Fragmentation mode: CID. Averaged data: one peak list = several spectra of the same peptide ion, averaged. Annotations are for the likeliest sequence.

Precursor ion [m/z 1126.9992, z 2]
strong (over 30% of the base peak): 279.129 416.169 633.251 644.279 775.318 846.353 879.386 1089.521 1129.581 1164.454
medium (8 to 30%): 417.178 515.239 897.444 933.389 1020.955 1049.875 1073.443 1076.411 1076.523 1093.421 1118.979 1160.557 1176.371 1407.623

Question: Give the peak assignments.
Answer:
| m/z | ion |
|---|---|
| 633.251 | y5 |
| 879.386 | y7 +FV |
| 1089.521 | y9 +PL |
| 1160.557 | y10 +A |
| 1407.623 | y12 +SC(cam) |
| 416.169 | b4 |
| 515.239 | b5 +V |
| 644.279 | b6 +E |
| 775.318 | b7 +M |
| 846.353 | b8 +A |
| 933.389 | b9 +S |
| 1093.421 | b10 +C(cam) |
| 1164.454 | b11 +A |
| 1076.411 | b10-NH3 |
| 417.178 | b4+i |

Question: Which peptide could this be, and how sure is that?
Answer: NSDVVEMASC(cam)APLFVNDNDR
Chance of being right: 99%